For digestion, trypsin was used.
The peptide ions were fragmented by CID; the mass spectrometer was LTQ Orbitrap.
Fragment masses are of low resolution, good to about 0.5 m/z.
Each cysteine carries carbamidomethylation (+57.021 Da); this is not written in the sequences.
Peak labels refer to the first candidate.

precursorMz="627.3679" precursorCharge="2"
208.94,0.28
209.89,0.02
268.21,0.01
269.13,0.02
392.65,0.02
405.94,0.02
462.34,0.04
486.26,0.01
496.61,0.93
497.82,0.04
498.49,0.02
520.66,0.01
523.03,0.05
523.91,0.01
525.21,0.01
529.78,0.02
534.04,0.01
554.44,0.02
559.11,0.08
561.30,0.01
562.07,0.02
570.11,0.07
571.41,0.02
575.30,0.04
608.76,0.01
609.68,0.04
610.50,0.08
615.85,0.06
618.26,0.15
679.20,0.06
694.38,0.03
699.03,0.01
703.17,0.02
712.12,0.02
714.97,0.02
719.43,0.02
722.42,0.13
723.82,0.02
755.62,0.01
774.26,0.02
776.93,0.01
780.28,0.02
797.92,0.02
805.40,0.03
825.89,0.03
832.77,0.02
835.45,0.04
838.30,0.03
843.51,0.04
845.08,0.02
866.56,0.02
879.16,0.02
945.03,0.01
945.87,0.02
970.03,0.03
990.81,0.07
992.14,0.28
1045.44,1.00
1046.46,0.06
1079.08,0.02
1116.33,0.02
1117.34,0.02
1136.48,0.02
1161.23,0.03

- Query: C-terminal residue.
  R, that is, arginine.

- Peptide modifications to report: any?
  Negative.

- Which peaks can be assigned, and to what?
  575.30 [y5] | 722.42 [y6] | 835.45 [y7] | 1045.44 [y9] | 559.11 [y10^2] | 208.94 [b2] | 679.20 [b6] | 618.26 [precursor-18^2] | 1046.46 [y9+i]

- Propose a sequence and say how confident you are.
  HAPILFPFVGR
Confidence: confident

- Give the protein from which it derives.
  Galactose mutarotase-like enzyme (C8U37_10823, A0A2T5IKV4), residues 45 to 55.

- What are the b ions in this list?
  b2 and b6.

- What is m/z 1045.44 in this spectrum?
  The signal at m/z 1045.44 is annotated y9: the last 9 residues (PILFPFVGR), charge 1+.